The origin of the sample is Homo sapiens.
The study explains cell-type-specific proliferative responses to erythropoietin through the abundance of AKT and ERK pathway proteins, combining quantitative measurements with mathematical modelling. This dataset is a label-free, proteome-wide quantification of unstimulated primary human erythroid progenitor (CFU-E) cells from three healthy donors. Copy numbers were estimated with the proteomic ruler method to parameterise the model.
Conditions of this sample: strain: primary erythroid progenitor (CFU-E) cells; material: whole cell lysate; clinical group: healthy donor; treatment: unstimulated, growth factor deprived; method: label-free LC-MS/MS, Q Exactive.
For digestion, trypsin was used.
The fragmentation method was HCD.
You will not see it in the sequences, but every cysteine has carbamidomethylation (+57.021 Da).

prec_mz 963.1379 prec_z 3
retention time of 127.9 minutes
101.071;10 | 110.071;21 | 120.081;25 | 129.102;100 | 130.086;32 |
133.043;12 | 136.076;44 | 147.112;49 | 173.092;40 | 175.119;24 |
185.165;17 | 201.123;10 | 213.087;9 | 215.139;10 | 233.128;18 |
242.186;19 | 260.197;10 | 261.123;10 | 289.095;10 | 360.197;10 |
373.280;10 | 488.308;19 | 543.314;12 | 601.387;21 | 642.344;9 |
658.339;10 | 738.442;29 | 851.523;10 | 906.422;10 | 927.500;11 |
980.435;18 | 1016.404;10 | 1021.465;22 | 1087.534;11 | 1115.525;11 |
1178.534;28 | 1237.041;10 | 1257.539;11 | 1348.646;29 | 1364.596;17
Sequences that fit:
* TALKEDGVLCCQGECQWLHLDLIK with an M+1 precursor - highly likely
Modifications: only the fixed ones
Theoretical neutral mass: 2885.3874 Da
Intensity explained: 64%
Bonds covered: 13 of 23
Protein: Spermidine synthase (SRM, P19623)
Neutral mass: 2886.392 Da (M+1 peak)
Assignments:
- 101.07: Q immonium
- 110.07: H immonium
- 129.10: y1-H2O
- 130.09: y1-NH3
- 133.04: C(cam) immonium
- 147.11: y1
- 173.09: b2
- 242.19: y2-H2O
- 260.20: y2
- 289.10: internal CQ
- 373.28: y3
- 488.31: y4
- 543.31: b5
- 601.39: y5
- 658.34: b6
- 738.44: y6
- 851.52: y7
- 927.50: b9
- 980.44: y15²⁺
- 1087.53: b10
- 1237.04: y20²⁺
- 1257.54: b21²⁺
- 1348.65: y22-H2O²⁺